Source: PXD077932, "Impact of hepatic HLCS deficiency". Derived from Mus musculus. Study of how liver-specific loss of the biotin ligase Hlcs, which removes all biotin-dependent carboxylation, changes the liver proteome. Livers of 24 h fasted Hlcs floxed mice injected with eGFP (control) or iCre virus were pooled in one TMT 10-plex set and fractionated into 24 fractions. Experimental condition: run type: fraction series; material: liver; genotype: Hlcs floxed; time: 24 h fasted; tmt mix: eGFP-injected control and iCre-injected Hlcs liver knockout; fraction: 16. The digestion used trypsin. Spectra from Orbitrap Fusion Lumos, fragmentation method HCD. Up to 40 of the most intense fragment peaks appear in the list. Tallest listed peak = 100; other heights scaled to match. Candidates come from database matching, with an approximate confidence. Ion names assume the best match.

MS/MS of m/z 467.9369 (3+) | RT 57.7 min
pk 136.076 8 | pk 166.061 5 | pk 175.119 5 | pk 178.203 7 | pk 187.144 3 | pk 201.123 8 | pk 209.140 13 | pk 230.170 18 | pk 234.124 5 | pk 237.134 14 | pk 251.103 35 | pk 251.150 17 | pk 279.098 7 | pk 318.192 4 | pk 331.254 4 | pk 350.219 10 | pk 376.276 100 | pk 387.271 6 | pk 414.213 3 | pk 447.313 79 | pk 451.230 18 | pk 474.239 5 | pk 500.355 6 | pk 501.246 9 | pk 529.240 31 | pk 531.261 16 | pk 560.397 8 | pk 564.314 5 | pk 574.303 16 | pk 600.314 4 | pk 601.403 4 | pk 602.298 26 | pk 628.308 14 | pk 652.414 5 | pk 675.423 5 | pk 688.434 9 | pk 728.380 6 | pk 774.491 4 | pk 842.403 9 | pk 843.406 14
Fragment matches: 136.076 -> immonium Y; 209.140 -> internal HV-CO; 230.170 -> intact tag; 237.134 -> internal HV; 251.103 -> a2; 251.150 -> internal IH; 279.098 -> b2; 350.219 -> internal IHV; 376.276 -> y1; 414.213 -> internal YIH; 447.313 -> y2; 451.230 -> internal HVVD; 501.246 -> a4; 529.240 -> b4; 560.397 -> y3; 600.314 -> a5; 628.308 -> b5; 675.423 -> y4; 774.491 -> y5; 842.403 -> b7
Best candidate: DYIHVVDLAK[TMT6plex] (confidence 0.99)
Formula: C62[13C]4H105N14[15N]O18 | Error: +1.6 ppm | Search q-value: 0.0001 | Taxon: Mus musculus | Order not fixed by the main ion series: D1-Y2, I3-H4